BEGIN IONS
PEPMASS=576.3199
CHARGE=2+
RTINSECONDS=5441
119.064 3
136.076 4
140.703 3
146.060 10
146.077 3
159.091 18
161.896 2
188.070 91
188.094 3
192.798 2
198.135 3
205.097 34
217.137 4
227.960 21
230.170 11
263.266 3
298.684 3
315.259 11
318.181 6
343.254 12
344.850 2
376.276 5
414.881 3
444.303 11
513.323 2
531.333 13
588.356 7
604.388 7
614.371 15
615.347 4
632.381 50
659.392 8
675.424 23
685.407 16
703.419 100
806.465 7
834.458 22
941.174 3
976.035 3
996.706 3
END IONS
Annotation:
* 205.10 = y1
* 318.18 = y2
* 343.25 = b1
* 444.30 = b2
* 531.33 = b3
* 632.38 = b4
* 703.42 = b5
* 834.46 = b6
* 513.32 = b3-H2O
* 614.37 = b4-H2O
* 685.41 = b5-H2O
* 315.26 = a1
* 604.39 = a4
* 675.42 = a5
* 806.47 = a6
* 159.09 = imm(W)
* 230.17 = intact tag
Match: [+229.1629]-LTSTAMLW (confidence 0.99)
Formula: C50[13C]4H87N10[15N]O14S
Share of listed intensity explained: 65%
Bond coverage: 7 of 7
Cleavage: one end was not made by the enzyme

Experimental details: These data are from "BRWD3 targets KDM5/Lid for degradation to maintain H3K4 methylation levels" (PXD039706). The biological source of the sample is Drosophila melanogaster. Proteins were digested with trypsin. MS/MS on Orbitrap Fusion, fragmentation by HCD.